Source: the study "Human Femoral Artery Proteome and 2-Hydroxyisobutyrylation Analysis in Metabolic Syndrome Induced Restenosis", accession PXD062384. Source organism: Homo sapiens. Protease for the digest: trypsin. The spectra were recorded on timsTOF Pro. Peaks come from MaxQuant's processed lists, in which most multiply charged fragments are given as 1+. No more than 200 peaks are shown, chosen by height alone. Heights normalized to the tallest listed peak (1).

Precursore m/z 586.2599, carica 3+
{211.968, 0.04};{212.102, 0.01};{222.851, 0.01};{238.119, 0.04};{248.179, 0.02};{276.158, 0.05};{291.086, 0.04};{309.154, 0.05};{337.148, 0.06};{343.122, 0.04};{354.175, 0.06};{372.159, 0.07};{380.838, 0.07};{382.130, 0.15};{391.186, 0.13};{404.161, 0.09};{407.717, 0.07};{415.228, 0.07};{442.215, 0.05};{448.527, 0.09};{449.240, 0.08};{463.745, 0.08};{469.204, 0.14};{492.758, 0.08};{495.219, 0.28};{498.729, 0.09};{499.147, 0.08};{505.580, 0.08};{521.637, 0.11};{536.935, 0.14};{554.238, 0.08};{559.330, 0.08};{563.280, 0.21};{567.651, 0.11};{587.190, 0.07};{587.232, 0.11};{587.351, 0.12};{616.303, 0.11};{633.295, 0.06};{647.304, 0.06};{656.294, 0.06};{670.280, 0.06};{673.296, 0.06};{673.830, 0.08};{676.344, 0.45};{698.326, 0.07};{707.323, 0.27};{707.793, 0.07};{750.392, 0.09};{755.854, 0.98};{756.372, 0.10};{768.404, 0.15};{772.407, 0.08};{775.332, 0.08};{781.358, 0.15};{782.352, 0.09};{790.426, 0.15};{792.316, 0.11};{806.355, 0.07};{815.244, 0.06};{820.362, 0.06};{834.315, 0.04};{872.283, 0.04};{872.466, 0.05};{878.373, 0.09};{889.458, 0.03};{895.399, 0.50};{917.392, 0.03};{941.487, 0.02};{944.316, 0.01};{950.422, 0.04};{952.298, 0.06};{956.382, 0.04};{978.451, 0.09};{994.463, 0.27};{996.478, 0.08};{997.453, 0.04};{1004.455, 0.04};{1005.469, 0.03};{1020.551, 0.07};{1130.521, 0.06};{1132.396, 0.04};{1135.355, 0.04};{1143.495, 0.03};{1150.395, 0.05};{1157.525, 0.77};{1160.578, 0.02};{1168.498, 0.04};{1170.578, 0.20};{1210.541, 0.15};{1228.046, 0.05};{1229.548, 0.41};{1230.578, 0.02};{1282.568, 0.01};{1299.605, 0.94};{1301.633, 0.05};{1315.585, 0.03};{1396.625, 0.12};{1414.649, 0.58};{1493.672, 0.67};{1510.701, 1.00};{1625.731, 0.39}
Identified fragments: 212.102 -> int(PN) | 391.186 -> y6^2 | 449.240 -> y3 | 563.280 -> y4 | 633.295 -> y5-NH3 | 698.326 -> y12-H2O^2 | 707.323 -> y12^2 | 755.854 -> y13^2 | 781.358 -> y6 | 878.373 -> y7-NH3 | 895.399 -> y7 | 994.463 -> y8 | 1157.525 -> y9 | 1210.541 -> y10-H2O | 1282.568 -> y11-NH3 | 1299.605 -> y11 | 1396.625 -> y12-NH3 | 1493.672 -> y13-NH3 | 1510.701 -> y13 | 1625.731 -> y14
Best match: MDPNAAYVNMSNHHR [99%]
Bond coverage: 10 of 14 | Cleavage: one end was not made by the enzyme | Stretches of unproven order: M10-S11, H13-R15